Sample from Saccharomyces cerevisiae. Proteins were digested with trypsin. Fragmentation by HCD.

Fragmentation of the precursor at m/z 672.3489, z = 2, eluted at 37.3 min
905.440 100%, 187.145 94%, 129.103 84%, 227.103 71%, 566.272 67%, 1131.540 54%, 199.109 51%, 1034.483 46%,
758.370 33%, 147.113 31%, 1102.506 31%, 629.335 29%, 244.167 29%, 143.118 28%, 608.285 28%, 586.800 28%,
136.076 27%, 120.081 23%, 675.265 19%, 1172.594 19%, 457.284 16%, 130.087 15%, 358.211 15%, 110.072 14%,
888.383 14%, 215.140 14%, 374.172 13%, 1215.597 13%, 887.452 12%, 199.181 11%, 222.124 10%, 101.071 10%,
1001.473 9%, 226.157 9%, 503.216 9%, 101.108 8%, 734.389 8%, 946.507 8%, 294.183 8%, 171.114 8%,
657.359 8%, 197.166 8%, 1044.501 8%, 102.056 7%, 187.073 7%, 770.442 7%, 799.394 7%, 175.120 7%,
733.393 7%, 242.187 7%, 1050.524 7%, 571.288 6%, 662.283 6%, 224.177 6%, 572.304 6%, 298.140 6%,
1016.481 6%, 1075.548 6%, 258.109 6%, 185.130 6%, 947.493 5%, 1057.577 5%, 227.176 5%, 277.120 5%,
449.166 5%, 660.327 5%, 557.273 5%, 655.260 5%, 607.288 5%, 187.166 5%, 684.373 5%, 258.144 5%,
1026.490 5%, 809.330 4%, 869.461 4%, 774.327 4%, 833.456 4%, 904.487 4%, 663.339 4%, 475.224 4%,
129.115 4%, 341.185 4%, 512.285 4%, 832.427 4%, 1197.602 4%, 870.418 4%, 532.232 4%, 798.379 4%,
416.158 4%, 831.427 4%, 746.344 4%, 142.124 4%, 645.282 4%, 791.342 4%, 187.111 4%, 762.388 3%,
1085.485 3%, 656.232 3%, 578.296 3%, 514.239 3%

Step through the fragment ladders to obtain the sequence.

From precursor m/z 672.3489 and charge 2+, the neutral mass comes to 1342.683 Da.

Start at 19.018 (water plus a proton) and follow the y series from the C-terminus:
y1 147.113: +128.095 = K
y2 294.183: +147.070 = F
y4 571.288: +277.105 = possibly N + Y (order not shown)
y5 684.373: +113.085 = L/I
y6 799.394: +115.021 = D
y? 1102.506: +303.112 = a gap, left open
y? 1215.597: +113.091 = L/I
Intact peptide (MH+) less the final y ion: 128.09 = K

b ions: N-terminus first, starting mass one proton (1.007):
b2 242.187: +241.180 = possibly K + L/I (order not shown)
b? 660.327: +418.140 = a gap, left open
b? 887.452: +227.125 = possibly A + R, or L/I + N, or Q + V (order not shown)
b? 1050.524: +163.072 = Y
b? 1197.602: +147.078 = F
Remainder from the last b ion to MH+ minus water: 128.08 = K

b 887.452 plus y 571.288 differs from the neutral mass plus two protons by 114.04 = N

Together the steps give KL<gap 303.112>DLNYFK, with each open stretch written as its mass. Read L as L or I.

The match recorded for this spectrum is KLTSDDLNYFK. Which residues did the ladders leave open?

303.112 Da is TSD, whose residues add up to 303.107.
Calculated mass 1342.677 Da; observed 1342.683 Da.

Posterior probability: 0.99
Interpreted peaks:
101.108  a1
120.081  immonium F
129.103  y1-H2O
130.087  y1-NH3
136.076  immonium Y
147.113  y1
224.177  b2-H2O
242.187  b2
294.183  y2
571.288  y4
660.327  b6
663.339  parent-H2O++
684.373  y5
799.394  y6
870.418  b8-NH3
887.452  b8
1001.473  y8
1050.524  b9
1085.485  y9-NH3
1102.506  y9
1197.602  b10
1215.597  y10